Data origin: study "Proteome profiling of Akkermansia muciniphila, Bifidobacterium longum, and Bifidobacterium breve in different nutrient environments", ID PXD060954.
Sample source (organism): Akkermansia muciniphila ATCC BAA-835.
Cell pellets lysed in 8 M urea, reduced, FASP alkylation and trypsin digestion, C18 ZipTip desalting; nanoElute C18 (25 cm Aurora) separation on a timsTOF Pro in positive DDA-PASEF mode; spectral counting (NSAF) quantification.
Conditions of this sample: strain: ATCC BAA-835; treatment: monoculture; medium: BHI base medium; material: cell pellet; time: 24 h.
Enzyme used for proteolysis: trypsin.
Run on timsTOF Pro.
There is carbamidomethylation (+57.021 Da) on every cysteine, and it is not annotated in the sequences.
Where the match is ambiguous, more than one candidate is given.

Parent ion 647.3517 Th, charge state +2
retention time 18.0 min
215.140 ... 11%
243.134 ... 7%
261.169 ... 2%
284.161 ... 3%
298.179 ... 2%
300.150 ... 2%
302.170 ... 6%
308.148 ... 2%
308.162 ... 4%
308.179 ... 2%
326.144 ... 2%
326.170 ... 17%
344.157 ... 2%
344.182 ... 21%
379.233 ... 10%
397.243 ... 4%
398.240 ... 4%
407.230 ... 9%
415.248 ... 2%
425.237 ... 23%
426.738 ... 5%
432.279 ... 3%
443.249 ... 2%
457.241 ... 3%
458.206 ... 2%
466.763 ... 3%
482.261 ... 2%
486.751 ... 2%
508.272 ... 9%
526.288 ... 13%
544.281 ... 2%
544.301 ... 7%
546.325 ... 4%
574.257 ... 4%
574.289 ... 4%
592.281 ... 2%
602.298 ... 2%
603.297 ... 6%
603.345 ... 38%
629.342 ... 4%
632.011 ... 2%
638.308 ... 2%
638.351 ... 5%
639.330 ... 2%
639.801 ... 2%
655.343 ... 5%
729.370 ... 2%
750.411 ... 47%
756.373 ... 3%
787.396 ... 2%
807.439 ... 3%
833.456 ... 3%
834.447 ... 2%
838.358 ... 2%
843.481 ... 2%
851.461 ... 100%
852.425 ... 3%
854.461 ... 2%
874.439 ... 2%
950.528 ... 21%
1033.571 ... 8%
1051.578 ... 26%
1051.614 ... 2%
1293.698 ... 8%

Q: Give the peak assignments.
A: 432.279 [y4]; 546.325 [y5 +N]; 603.345 [y6 +G]; 750.411 [y7 +F]; 851.461 [y8 +T]; 950.528 [y9 +V]; 1051.578 [y10 +T]; 526.288 [y10 2+]; 243.134 [b2 +EI]; 344.182 [b3 +T]; 443.249 [b4 +V]; 544.301 [b5 +T]; 415.248 [y4-NH3]; 833.456 [y8-H2O]; 834.447 [y8-NH3]; 466.763 [y9-H2O 2+]; 1033.571 [y10-H2O]; 326.170 [b3-H2O]; 425.237 [b4-H2O]; 215.140 [a2]; 638.351 [precursor-H2O 2+]; 1293.698 [precursor]; 284.161 [internal-TVT-H2O]; 302.170 [internal-TVT]; 344.157 [internal-GNTA]

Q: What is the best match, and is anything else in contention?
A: EITVTFGNTALK
Confidence in the match: 99%

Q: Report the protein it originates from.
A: Sialate O-acetylesterase domain-containing protein (Amuc_0454, B2UNI0), residues 52 to 63.